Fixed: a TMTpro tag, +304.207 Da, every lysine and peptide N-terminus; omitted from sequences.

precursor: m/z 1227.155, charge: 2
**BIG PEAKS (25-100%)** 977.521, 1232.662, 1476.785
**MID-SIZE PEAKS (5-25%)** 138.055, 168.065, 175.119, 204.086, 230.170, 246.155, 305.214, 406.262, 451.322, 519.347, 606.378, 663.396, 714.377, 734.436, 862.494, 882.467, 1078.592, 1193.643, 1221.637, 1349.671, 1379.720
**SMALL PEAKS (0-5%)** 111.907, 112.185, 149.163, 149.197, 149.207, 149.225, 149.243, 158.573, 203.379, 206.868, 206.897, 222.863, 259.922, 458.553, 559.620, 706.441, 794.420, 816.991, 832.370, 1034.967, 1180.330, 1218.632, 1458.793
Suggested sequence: TLSGAQDPFPGPVPAPLEEAR (0.99)
Mods: only the fixed ones
Theoretical neutral mass: 2452.2923 Da
Intensity explained: 74%
Cleavages seen: 14 of 20
Protein: WD repeat-containing protein 46 (Wdr46, Q9Z0H1)
Location: 89-109
Precursor neutral mass: 2452.295 Da
Order taken from the database: P10-G11, P12-V13, P14-A15, P16-E19
Marked peaks: {"175.119": "y1", "246.155": "y2", "305.214": "intact tag", "406.262": "b1", "519.347": "b2", "606.378": "b3", "663.396": "b4", "706.441": "a5", "714.377": "y6", "734.436": "b5", "862.494": "b6", "882.467": "y8", "977.521": "b7", "1078.592": "y10", "1193.643": "a9", "1218.632": "prec-17^2", "1221.637": "b9", "1232.662": "y12", "1379.720": "y13", "1476.785": "y14"}

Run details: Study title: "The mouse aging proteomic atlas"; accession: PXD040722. Organism of origin: Mus musculus. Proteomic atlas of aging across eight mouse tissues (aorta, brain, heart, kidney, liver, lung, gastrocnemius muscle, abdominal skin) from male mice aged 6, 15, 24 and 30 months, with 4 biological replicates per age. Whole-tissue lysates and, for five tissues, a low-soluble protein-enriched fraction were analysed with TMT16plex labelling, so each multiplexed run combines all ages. The sample: strain: C57BL/6J; genotype: wild type; mixed in run: ages 6, 15, 24 and 30 months. Peptides were produced with trypsin as the protease. Instrument = Orbitrap Fusion Lumos.